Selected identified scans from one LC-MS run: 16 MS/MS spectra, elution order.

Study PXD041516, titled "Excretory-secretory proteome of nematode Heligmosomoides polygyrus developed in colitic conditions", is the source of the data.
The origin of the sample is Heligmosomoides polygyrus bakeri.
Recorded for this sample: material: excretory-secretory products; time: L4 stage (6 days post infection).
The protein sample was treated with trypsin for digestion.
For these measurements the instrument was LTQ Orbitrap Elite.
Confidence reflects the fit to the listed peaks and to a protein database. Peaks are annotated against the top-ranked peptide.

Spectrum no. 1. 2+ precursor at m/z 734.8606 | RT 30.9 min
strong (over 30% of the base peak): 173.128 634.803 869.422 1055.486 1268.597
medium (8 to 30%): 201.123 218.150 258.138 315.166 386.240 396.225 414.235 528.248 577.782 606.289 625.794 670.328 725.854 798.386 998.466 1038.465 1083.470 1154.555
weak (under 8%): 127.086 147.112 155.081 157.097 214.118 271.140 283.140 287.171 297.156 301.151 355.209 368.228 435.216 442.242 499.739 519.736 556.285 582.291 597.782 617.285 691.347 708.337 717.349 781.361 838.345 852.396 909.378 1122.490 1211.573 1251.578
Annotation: 147.112 y1 +K, 218.150 y2 +A, 355.209 y3 +H, 442.242 y4 +S, 556.285 y5 +N, 670.328 y6 +N, 798.386 y7 +Q, 869.422 y8 +A, 435.216 y8^2, 998.466 y9 +E, 499.739 y9^2, 1055.486 y10 +G, 528.248 y10^2, 1154.555 y11 +V, 577.782 y11^2, 1211.573 y12 +G, 606.289 y12^2, 1268.597 y13 +G, 634.803 y13^2, 691.347 y14^2 +I, 201.123 b2 +SI, 315.166 b4 +GG, 414.235 b5 +V, 1251.578 b13, 781.361 y7-NH3, 852.396 y8-NH3, 1038.465 y10-NH3, 519.736 y10-NH3^2, 597.782 y12-NH3^2, 625.794 y13-H2O^2, 297.156 b4-H2O, 396.225 b5-H2O, 582.291 b7-H2O, 617.285 b13-H2O^2, 173.128 a2, 287.171 a4, 386.240 a5, 725.854 precursor-H2O^2, 157.097 GV internal, 214.118 GGV internal, 271.140 GGVG internal
Proposed sequence: SIGGVGEAQNNSHAK
Match confidence: firm
Error: +0.0 ppm

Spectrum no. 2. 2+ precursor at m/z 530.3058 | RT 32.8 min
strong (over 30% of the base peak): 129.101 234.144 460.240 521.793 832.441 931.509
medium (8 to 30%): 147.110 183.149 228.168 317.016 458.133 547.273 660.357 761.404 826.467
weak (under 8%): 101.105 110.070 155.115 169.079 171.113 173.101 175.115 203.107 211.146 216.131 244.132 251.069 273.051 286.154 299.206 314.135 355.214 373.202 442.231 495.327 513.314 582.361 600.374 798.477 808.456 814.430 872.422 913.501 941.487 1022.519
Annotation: 234.144 y2 +SK, 460.240 y4 +PE, 547.273 y5 +S, 660.357 y6 +L, 761.404 y7 +T, 832.441 y8 +A, 931.509 y9 +V, 228.168 b2 +KV, 299.206 b3 +A, 600.374 b6 +TLS, 826.467 b8 +PE, 913.501 b9 +S, 129.101 y1-H2O, 216.131 y2-H2O, 442.231 y4-H2O, 814.430 y8-H2O, 211.146 b2-NH3, 495.327 b5-H2O, 582.361 b6-H2O, 808.456 b8-H2O, 798.477 a8, 521.793 precursor-NH3^2, 171.113 VA internal, 314.135 SPE internal
Proposed sequence: KVATLSPESK
Match confidence: firm
Error: -0.1 ppm | Taxon: Heligmosomoides polygyrus

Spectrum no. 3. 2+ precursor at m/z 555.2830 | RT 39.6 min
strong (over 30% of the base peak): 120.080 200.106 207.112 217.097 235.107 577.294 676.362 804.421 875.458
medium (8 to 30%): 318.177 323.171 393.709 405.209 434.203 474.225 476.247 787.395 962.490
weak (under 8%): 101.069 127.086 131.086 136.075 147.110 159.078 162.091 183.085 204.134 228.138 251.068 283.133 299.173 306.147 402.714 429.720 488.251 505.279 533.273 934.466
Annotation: 204.134 y2 +GK, 318.177 y3 +N, 405.209 y4 +S, 476.247 y5 +A, 577.294 y6 +T, 676.362 y7 +V, 804.421 y8 +Q, 402.714 y8^2, 875.458 y9 +A, 962.490 y10 +S, 235.107 b2 +FS, 306.147 b3 +A, 434.203 b4 +Q, 533.273 b5 +V, 787.395 y8-NH3, 393.709 y8-H2O^2, 429.720 y9-NH3^2, 217.097 b2-H2O, 207.112 a2, 505.279 a5, 299.173 AQV internal, 120.080 immonium F
Proposed sequence: FSAQVTASNGK
Match confidence: firm
Error: +0.1 ppm | Taxon: Heligmosomoides polygyrus

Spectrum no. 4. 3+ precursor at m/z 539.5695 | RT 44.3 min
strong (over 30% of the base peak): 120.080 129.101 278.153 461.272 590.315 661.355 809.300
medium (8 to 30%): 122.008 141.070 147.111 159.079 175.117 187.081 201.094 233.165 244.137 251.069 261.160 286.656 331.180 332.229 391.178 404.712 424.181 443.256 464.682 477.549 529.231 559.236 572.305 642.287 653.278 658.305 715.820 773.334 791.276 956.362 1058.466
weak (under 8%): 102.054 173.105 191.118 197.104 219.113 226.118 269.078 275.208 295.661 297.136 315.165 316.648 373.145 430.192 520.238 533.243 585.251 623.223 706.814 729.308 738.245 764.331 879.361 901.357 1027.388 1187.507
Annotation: 147.111 y1 +K, 275.208 y2 +K, 332.229 y3 +G, 461.272 y4 +E, 590.315 y5 +E, 295.661 y5^2, 661.355 y6 +A, 331.180 y6^2, 404.712 y7^2 +F, 1058.466 y9 +TC[Methylthio], 1187.507 y10 +E, 658.305 y11^2 +K, 715.820 y12^2 +D, 477.549 y12^3, 773.334 y13^2 +D, 430.192 b4, 559.236 b5 +E, 1027.388 b9, 129.101 y1-H2O, 572.305 y5-H2O, 286.656 y5-H2O^2, 585.251 y10-H2O^2, 706.814 y12-H2O^2, 764.331 y13-H2O^2, 791.276 b7-H2O, 191.118 FA-CO internal, 219.113 FA internal, 315.165 EGK internal, 102.054 immonium E, 120.080 immonium F
Proposed sequence: ADDKETC[Methylthio]FAEEGKK
Match confidence: firm
Error: +0.5 ppm | Taxon: Homo sapiens

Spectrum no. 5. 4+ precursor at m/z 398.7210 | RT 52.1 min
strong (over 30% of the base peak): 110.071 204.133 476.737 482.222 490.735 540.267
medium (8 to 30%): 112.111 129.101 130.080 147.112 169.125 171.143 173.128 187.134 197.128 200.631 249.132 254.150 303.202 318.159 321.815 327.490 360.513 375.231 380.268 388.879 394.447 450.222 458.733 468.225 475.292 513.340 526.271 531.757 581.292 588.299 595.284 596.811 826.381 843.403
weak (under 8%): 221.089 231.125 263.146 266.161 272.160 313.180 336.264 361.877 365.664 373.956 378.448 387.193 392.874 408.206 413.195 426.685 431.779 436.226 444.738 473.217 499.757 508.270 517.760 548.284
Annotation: 147.112 y1 +K, 204.133 y2 +G, 303.202 y3 +V, 200.631 y4^2 +P, 513.340 y5 +I, 375.231 y7^2 +HV, 431.779 y8^2 +L, 475.292 y9^2 +S, 266.161 b2 +KH, 365.664 b6^2, 843.403 b7 +L, 490.735 b8^2 +H, 327.490 b8^3, 540.267 b9^2 +V, 360.513 b9^3, 596.811 b10^2 +I, 129.101 y1-H2O, 249.132 b2-NH3, 826.381 b7-NH3, 413.195 b7-H2O^2, 482.222 b8-NH3^2, 531.757 b9-NH3^2, 588.299 b10-NH3^2, 197.128 PV internal, 254.150 PVG internal, 110.071 immonium H
Proposed sequence: KHTM[Oxidation]ESLHVIPVGK
Match confidence: firm
Error: -0.2 ppm

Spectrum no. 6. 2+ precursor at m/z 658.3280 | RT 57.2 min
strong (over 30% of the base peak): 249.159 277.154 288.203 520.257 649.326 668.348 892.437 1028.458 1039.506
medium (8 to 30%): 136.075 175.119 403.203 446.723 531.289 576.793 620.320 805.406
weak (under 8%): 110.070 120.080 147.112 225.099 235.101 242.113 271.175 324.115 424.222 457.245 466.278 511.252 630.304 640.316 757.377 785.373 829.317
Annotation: 175.119 y1 +R, 288.203 y2 +L, 531.289 y4 +QD, 668.348 y5 +H, 805.406 y6 +H, 403.203 y6^2, 892.437 y7 +S, 446.723 y7^2, 1039.506 y8 +F, 520.257 y8^2, 576.793 y9^2 +L, 277.154 b2 +YL, 424.222 b3 +F, 511.252 b4 +S, 785.373 b6 +HH, 1028.458 b8 +QD, 271.175 y2-NH3, 630.304 b5-H2O, 249.159 a2, 757.377 a6, 649.326 precursor-H2O^2, 225.099 SH internal, 110.070 immonium H, 120.080 immonium F, 136.075 immonium Y
Proposed sequence: YLFSHHQDLR
Match confidence: firm
Error: -4.2 ppm

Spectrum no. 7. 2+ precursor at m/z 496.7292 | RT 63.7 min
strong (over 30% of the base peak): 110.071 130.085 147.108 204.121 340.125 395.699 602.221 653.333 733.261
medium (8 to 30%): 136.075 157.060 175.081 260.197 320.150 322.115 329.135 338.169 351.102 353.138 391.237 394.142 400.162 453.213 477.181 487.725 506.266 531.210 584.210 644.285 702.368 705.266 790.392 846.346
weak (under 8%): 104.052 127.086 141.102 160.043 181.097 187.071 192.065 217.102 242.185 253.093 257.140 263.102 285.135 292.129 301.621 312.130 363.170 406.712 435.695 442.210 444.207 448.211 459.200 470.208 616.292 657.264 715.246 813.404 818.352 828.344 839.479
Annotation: 260.197 y2 +LK, 391.237 y3 +M, 506.266 y4 +D, 653.333 y5 +F, 790.392 y6 +H, 395.699 y6^2, 453.213 y7^2 +D, 340.125 b3 +SDH, 602.221 b5 +FD, 733.261 b6 +M, 846.346 b7 +L, 130.085 y1-NH3, 242.185 y2-H2O, 444.207 y7-H2O^2, 322.115 b3-H2O, 584.210 b5-H2O, 715.246 b6-H2O, 312.130 a3, 705.266 a6, 818.352 a7, 487.725 precursor-H2O^2, 253.093 DH internal, 257.140 HF-CO internal, 263.102 FD internal, 285.135 HF internal, 394.142 FDM internal, 400.162 DHF internal, 104.052 immonium M, 110.071 immonium H
Proposed sequence: SDHFDMLK
Match confidence: firm
Error: +0.5 ppm | Taxon: Heligmosomoides polygyrus

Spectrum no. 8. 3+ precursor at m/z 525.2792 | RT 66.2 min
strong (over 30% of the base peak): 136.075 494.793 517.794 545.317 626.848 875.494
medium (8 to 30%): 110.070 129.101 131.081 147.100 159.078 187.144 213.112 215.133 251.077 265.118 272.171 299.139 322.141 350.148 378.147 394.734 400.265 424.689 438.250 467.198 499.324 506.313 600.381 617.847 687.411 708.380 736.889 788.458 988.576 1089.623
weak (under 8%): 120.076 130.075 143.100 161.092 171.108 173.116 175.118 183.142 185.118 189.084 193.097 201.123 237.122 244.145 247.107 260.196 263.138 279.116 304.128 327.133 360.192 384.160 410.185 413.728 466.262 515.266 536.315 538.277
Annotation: 175.118 y1 +R, 272.171 y2 +P, 400.265 y3 +K, 600.381 y5 +TV, 687.411 y6 +S, 788.458 y7 +T, 394.734 y7^2, 875.494 y8 +S, 438.250 y8^2, 988.576 y9 +L, 494.793 y9^2, 1089.623 y10 +T, 545.317 y10^2, 626.848 y11^2 +Y, 708.380 y12^2 +Y, 736.889 y13^2 +G, 159.078 b2 +TG, 322.141 b3 +Y, 536.315 y10-H2O^2, 617.847 y11-H2O^2, 304.128 b3-H2O, 131.081 a2, 201.123 LS internal, 237.122 YT-CO internal, 247.107 YT-H2O internal, 265.118 YT internal, 299.139 YY-CO internal, 327.133 YY internal, 136.075 immonium Y
Proposed sequence: TGYYTLSTSTVKPR
Match confidence: firm
Error: +0.6 ppm | Taxon: Heligmosomoides polygyrus

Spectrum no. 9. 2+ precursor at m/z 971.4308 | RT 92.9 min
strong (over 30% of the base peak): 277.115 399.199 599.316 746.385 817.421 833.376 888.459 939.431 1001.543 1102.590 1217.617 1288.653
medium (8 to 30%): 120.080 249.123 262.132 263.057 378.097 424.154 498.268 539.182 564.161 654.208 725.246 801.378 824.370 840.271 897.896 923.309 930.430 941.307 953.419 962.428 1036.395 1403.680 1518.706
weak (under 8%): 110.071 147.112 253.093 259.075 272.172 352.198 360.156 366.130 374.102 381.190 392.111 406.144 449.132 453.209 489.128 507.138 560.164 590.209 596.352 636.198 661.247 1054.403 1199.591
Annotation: 147.112 y1 +K, 399.199 y3 +HD, 498.268 y4 +V, 599.316 y5 +T, 746.385 y6 +F, 817.421 y7 +A, 888.459 y8 +A, 1001.543 y9 +I, 1102.590 y10 +T, 1217.617 y11 +D, 1288.653 y12 +A, 1403.680 y13 +D, 1518.706 y14 +D, 833.376 y15^2 +M[Oxidation], 897.896 y16^2 +E, 424.154 b3 +FEM[Oxidation], 539.182 b4 +D, 654.208 b5 +D, 725.246 b6 +A, 840.271 b7 +D, 1054.403 b9 +TI, 381.190 y3-H2O, 801.378 y15-CH4SO^2, 824.370 y15-H2O^2, 360.156 b3-CH4SO, 406.144 b3-H2O, 590.209 b5-CH4SO, 636.198 b5-H2O, 661.247 b6-CH4SO, 923.309 b8-H2O, 1036.395 b9-H2O, 249.123 a2, 939.431 precursor-CH4SO^2, 962.428 precursor-H2O^2, 253.093 HD internal, 374.102 EM[Oxidation]D-H2O internal, 378.097 M[Oxidation]DD internal, 392.111 EM[Oxidation]D internal, 449.132 M[Oxidation]DDA internal, 453.209 TVHD internal, 507.138 EM[Oxidation]DD internal, 110.071 immonium H, 120.080 immonium F
Proposed sequence: FEM[Oxidation]DDADTIAAFTVHDK
Match confidence: firm
Error: +0.4 ppm | Taxon: Heligmosomoides polygyrus

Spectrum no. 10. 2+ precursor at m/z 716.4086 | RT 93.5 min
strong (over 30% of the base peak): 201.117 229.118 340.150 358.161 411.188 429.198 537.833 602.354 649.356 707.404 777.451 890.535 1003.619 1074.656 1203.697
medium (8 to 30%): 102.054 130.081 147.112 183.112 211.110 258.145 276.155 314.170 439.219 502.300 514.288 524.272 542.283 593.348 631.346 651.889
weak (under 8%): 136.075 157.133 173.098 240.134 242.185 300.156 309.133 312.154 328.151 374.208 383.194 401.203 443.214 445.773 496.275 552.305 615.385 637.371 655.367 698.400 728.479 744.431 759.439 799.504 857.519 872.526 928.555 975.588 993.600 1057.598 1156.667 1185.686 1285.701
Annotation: 147.112 y1 +K, 276.155 y2 +E, 439.219 y3 +Y, 552.305 y4 +I, 649.356 y5 +P, 777.451 y6 +K, 890.535 y7 +L, 445.773 y7^2, 1003.619 y8 +I, 1074.656 y9 +A, 537.833 y9^2, 1203.697 y10 +E, 602.354 y10^2, 651.889 y11^2 +V, 229.118 b2 +EV, 358.161 b3 +E, 429.198 b4 +A, 542.283 b5 +I, 655.367 b6 +L, 993.600 b9 +KPI, 1156.667 b10 +Y, 1285.701 b11 +E, 258.145 y2-H2O, 631.346 y5-H2O, 759.439 y6-H2O, 872.526 y7-H2O, 1185.686 y10-H2O, 593.348 y10-H2O^2, 211.110 b2-H2O, 340.150 b3-H2O, 411.188 b4-H2O, 524.272 b5-H2O, 975.588 b9-H2O, 102.054 a1, 401.203 a4, 514.288 a5, 707.404 precursor-H2O^2, 242.185 LK internal, 300.156 VEA internal, 314.170 EAI internal, 374.208 PIY internal, 502.300 KPIY internal, 136.075 immonium Y
Proposed sequence: EVEAILKPIYEK
Match confidence: firm
Error: +0.4 ppm

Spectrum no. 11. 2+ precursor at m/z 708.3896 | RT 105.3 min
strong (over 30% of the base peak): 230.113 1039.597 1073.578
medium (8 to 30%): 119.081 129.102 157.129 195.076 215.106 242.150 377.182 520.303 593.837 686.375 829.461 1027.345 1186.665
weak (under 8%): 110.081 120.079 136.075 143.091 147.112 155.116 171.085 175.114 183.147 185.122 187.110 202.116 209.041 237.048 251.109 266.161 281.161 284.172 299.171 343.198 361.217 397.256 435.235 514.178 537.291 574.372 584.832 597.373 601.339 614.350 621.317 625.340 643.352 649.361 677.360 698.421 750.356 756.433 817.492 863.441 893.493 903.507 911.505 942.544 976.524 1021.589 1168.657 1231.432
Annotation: 147.112 y1 +K, 284.172 y2 +H, 397.256 y3 +I, 597.373 y5 +SI, 698.421 y6 +T, 829.461 y7 +M, 942.544 y8 +I, 1039.597 y9 +P, 520.303 y9^2, 1186.665 y10 +F, 593.837 y10^2, 230.113 b2 +TQ, 377.182 b3 +F, 129.102 y1-H2O, 266.161 y2-H2O, 1021.589 y9-H2O, 1168.657 y10-H2O, 584.832 y10-H2O^2, 202.116 a2, 643.352 PIMTSI internal, 120.079 immonium F
Proposed sequence: TQFPIMTSIIHK
Match confidence: firm
Error: +0.3 ppm | Taxon: Heligmosomoides polygyrus

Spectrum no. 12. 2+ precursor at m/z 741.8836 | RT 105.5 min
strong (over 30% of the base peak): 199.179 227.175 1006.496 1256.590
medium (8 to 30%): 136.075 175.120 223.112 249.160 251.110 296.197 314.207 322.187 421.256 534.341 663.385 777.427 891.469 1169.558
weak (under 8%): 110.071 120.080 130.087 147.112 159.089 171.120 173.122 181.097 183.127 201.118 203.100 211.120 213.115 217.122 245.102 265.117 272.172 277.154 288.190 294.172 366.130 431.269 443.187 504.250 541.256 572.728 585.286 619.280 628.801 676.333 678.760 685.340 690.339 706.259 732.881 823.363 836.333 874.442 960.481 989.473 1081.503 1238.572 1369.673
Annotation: 175.120 y1 +R, 322.187 y2 +F, 421.256 y3 +V, 534.341 y4 +L, 663.385 y5 +E, 777.427 y6 +N, 891.469 y7 +N, 1006.496 y8 +D, 1169.558 y9 +Y, 585.286 y9^2, 1256.590 y10 +S, 628.801 y10^2, 1369.673 y11 +L, 685.340 y11^2, 227.175 b2 +LL, 314.207 b3 +S, 874.442 y7-NH3, 989.473 y8-NH3, 1238.572 y10-H2O, 676.333 y11-H2O^2, 296.197 b3-H2O, 199.179 a2, 732.881 precursor-H2O^2, 366.130 SYD internal, 120.080 immonium F, 136.075 immonium Y
Proposed sequence: LLSYDNNELVFR
Match confidence: firm
Error: +0.8 ppm | Taxon: Heligmosomoides polygyrus

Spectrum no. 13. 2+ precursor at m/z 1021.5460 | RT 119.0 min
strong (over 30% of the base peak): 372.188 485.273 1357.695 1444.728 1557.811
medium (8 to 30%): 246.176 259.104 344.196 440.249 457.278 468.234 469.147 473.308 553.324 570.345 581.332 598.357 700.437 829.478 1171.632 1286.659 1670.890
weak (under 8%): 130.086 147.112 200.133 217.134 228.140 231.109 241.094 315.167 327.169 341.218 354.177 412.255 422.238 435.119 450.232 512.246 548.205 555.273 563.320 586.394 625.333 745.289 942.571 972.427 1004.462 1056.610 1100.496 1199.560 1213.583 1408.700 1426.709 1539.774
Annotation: 147.112 y1 +K, 473.308 y4 +QVV, 586.394 y5 +I, 700.437 y6 +N, 829.478 y7 +E, 942.571 y8 +I, 1056.610 y9 +N, 1171.632 y10 +D, 1286.659 y11 +D, 1357.695 y12 +A, 1444.728 y13 +S, 1557.811 y14 +I, 1670.890 y15 +L, 259.104 b3 +GSN, 372.188 b4 +L, 485.273 b5 +L, 598.357 b6 +I, 130.086 y1-NH3, 1426.709 y13-H2O, 241.094 b3-H2O, 354.177 b4-H2O, 581.332 b6-NH3, 231.109 a3, 457.278 a5, 315.167 SNL internal, 341.218 NLL internal
Proposed sequence: GSNLLISADDNIENIQVVK
Match confidence: firm
Error: +4.1 ppm

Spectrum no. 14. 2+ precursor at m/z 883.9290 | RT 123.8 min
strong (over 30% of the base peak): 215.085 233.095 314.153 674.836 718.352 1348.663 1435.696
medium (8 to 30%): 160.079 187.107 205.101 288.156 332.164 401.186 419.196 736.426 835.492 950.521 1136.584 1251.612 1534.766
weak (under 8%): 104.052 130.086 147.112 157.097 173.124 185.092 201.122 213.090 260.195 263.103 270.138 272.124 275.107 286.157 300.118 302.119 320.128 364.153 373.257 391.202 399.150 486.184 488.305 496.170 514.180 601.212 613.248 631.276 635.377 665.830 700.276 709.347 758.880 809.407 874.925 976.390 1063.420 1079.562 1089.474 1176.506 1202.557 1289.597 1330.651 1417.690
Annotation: 147.112 y1 +K, 260.195 y2 +L, 488.305 y4 +DL, 635.377 y5 +F, 736.426 y6 +T, 835.492 y7 +V, 950.521 y8 +D, 1079.562 y9 +E, 1136.584 y10 +G, 1251.612 y11 +D, 1348.663 y12 +P, 674.836 y12^2, 1435.696 y13 +S, 718.352 y13^2, 1534.766 y14 +V, 233.095 b2 +MT, 332.164 b3 +V, 419.196 b4 +S, 631.276 b6 +PD, 130.086 y1-NH3, 1330.651 y12-H2O, 665.830 y12-H2O^2, 1417.690 y13-H2O, 709.347 y13-H2O^2, 758.880 y14-H2O^2, 809.407 y15-H2O^2, 215.085 b2-H2O, 314.153 b3-H2O, 401.186 b4-H2O, 205.101 a2, 391.202 a4, 874.925 precursor-H2O^2, 157.097 SP-CO internal, 185.092 SP internal, 187.107 VS internal, 201.122 TV internal, 263.103 FD internal, 288.156 TVS internal, 300.118 SPD internal, 364.153 TFD internal, 399.150 PDGE internal, 514.180 PDGED internal, 613.248 PDGEDV internal, 104.052 immonium M
Proposed sequence: MTVSPDGEDVTFDLLK
Match confidence: firm
Error: -0.5 ppm | Taxon: Heligmosomoides polygyrus

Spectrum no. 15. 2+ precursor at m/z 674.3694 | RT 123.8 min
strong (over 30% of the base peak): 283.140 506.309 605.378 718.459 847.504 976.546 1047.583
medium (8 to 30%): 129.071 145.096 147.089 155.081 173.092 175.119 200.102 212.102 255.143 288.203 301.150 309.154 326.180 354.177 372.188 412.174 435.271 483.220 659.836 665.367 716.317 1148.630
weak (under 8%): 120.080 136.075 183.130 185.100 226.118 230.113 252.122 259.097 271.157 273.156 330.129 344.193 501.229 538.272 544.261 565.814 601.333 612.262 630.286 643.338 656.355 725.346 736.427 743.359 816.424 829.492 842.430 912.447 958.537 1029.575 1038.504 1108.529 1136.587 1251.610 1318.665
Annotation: 175.119 y1 +R, 288.203 y2 +I, 435.271 y3 +F, 506.309 y4 +A, 605.378 y5 +V, 718.459 y6 +L, 847.504 y7 +E, 976.546 y8 +E, 1047.583 y9 +A, 1148.630 y10 +T, 200.102 b3 +AGA, 301.150 b4 +T, 372.188 b5 +A, 501.229 b6 +E, 743.359 b8 +EL, 842.430 b9 +V, 829.492 y7-H2O, 958.537 y8-H2O, 1029.575 y9-H2O, 565.814 y10-H2O^2, 601.333 y11-H2O^2, 283.140 b4-H2O, 354.177 b5-H2O, 483.220 b6-H2O, 612.262 b7-H2O, 725.346 b8-H2O, 273.156 a4, 344.193 a5, 665.367 precursor-H2O^2, 145.096 AT-CO internal, 155.081 AT-H2O internal, 173.092 AT internal, 212.102 GAT-H2O internal, 230.113 GAT internal, 330.129 AEE internal, 120.080 immonium F
Proposed sequence: AGATAEELVAFIR
Match confidence: firm
Error: +3.6 ppm | Taxon: Heligmosomoides polygyrus

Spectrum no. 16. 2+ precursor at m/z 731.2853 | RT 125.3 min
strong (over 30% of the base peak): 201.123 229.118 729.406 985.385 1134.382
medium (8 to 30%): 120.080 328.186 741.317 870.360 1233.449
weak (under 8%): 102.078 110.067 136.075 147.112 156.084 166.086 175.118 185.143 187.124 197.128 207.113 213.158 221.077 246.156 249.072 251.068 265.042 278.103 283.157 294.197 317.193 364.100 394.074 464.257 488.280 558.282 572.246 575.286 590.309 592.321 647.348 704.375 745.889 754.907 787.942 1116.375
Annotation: 175.118 y1 +R, 246.156 y2 +A, 317.193 y3 +A, 464.257 y4 +F, 592.321 y5 +Q, 741.317 y6 +C[Methylthio], 870.360 y7 +E, 985.385 y8 +D, 1134.382 y9 +C[Methylthio], 1233.449 y10 +V, 229.118 b2 +DL, 328.186 b3 +V, 1116.375 y9-H2O, 201.123 a2, 213.158 LV internal, 221.077 VC[Methylthio]-CO internal, 249.072 VC[Methylthio] internal, 364.100 VC[Methylthio]D internal, 394.074 C[Methylthio]DE internal, 120.080 immonium F
Proposed sequence: DLVC[Methylthio]DEC[Methylthio]QFAAR
Match confidence: firm
Error: +0.3 ppm | Taxon: Heligmosomoides polygyrus